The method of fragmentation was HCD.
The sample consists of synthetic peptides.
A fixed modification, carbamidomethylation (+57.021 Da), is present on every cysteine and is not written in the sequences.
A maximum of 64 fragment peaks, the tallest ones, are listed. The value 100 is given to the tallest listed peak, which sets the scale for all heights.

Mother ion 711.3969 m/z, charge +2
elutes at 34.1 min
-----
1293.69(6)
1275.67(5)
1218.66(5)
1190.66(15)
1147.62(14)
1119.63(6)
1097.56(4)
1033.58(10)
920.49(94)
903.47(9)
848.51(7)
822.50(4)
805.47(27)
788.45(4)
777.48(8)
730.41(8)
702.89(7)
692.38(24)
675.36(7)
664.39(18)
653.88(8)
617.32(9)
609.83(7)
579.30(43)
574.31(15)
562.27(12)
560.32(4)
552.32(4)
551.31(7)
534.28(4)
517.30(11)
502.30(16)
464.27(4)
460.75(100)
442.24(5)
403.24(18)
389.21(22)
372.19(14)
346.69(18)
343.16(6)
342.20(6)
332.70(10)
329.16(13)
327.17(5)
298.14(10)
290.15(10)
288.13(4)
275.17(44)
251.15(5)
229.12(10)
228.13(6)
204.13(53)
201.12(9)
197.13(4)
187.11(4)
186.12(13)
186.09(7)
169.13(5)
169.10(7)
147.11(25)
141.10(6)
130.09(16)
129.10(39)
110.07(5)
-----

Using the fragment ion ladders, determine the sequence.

Precursor m/z = 711.3969, charge = 2+, neutral mass = 1420.779 Da.

For the y series, read from the C-terminus and start from water plus a proton (19.018):
y1 147.11: +128.09 = K
y2 204.13: +57.02 = G
y3 275.17: +71.04 = A
y4 389.21: +114.04 = N
y5 502.30: +113.09 = L/I
y6 617.32: +115.02 = D
y7 730.41: +113.09 = L/I
From the last y ion up to MH+: 691.38 = residues left unassigned

b series, N-terminal residue first, counted from a proton (1.007):
b 329.16: +328.15 = residues left unassigned
b 442.24: +113.08 = L/I
b 579.30: +137.06 = H
b 692.38: +113.08 = L/I
b 805.47: +113.09 = L/I
b 920.49: +115.02 = D
b 1033.58: +113.09 = L/I
b 1147.62: +114.04 = N
b 1218.66: +71.04 = A
b 1275.67: +57.01 = G
Between the last b ion and the whole peptide (MH+ - H2O): 128.11 = K

Reading, N- to C-terminus: <gap 328.15>LHLLDLNAGK (unresolved stretches are given as masses). I and L are not distinguished.

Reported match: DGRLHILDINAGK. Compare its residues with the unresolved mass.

328.15 = DGR (calculated 328.150)
Peptide mass: 1420.779 Da (calculated).

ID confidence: 99%
Marked peaks:
| m/z | ion |
|---|---|
| 147.11 | y1 |
| 204.13 | y2 |
| 275.17 | y3 |
| 389.21 | y4 |
| 502.30 | y5 |
| 617.32 | y6 |
| 730.41 | y7 |
| 653.88 | y12(2+) |
| 329.16 | b3 |
| 442.24 | b4 |
| 579.30 | b5 |
| 692.38 | b6 |
| 346.69 | b6(2+) |
| 805.47 | b7 |
| 403.24 | b7(2+) |
| 920.49 | b8 |
| 460.75 | b8(2+) |
| 1033.58 | b9 |
| 517.30 | b9(2+) |
| 1147.62 | b10 |
| 574.31 | b10(2+) |
| 1218.66 | b11 |
| 609.83 | b11(2+) |
| 1275.67 | b12 |
| 129.10 | y1-H2O |
| 130.09 | y1-NH3 |
| 186.12 | y2-H2O |
| 187.11 | y2-NH3 |
| 372.19 | y4-NH3 |
| 562.27 | b5-NH3 |
| 675.36 | b6-NH3 |
| 788.45 | b7-NH3 |
| 903.47 | b8-NH3 |
| 551.31 | a5 |
| 664.39 | a6 |
| 777.48 | a7 |
| 1119.63 | a10 |
| 1190.66 | a11 |
| 702.89 | precursor-NH3(2+) |
| 186.09 | internal NA |
| 201.12 | internal LD-CO |
| 228.13 | internal IN |
| 229.12 | internal LD |
| 251.15 | internal LH |
| 342.20 | internal ILD |
| 343.16 | internal DIN |
| 464.27 | internal GRLH |
| 110.07 | Imm-H |